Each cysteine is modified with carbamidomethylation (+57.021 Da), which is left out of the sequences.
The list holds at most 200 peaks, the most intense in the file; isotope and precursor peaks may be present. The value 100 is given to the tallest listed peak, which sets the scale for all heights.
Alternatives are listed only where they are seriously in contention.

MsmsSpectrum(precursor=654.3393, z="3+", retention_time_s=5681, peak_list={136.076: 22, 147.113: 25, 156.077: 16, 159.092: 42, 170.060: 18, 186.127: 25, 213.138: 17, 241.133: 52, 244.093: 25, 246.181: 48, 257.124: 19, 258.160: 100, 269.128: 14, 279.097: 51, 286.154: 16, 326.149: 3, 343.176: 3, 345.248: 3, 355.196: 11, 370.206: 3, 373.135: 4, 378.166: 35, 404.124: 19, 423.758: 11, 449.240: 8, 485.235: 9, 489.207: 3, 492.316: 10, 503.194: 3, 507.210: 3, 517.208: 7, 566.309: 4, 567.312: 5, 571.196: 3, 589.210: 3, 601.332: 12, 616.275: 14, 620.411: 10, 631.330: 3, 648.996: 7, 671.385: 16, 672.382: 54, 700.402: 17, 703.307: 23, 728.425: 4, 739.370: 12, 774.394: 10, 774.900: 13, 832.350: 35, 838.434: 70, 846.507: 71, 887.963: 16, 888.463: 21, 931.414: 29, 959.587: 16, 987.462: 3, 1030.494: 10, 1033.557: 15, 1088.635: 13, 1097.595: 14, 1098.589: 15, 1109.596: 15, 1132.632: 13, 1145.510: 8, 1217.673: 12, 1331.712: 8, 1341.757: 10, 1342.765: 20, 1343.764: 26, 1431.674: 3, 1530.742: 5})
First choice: WVGASENEELPEKFVVK
Estimated probability: 0.99
Alternative assignments: n/a
Modified residues: none; Calculated monoisotopic mass: 1959.9942 Da; Precursor mass error: +1.0 ppm; Explained intensity: 44%; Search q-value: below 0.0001; Source protein: CHK kinase-like domain-containing protein (CELE_F58B4.5, Q20974); Residues: 60-76
Labelled peaks:
258.160 → a2+
846.507 → y7+
838.434 → y15++
246.181 → y2+
159.092 → W immonium
147.113 → y1+
888.463 → y16++ iso1
700.402 → internal PEKFVV
887.963 → y16++
286.154 → b2+
959.587 → y8+
774.900 → y13++ iso1
1088.635 → y9+
601.332 → internal PEKFV
1217.673 → y10+
355.196 → internal PEK
423.758 → y7++
774.394 → y13++
492.316 → y4+
620.411 → y5+
1331.712 → y11+
373.135 → internal ENE
345.248 → y3+
343.176 → b3+

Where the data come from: Source species: Caenorhabditis elegans. Proteins were proteolysed with trypsin. The measurements were made on Q Exactive.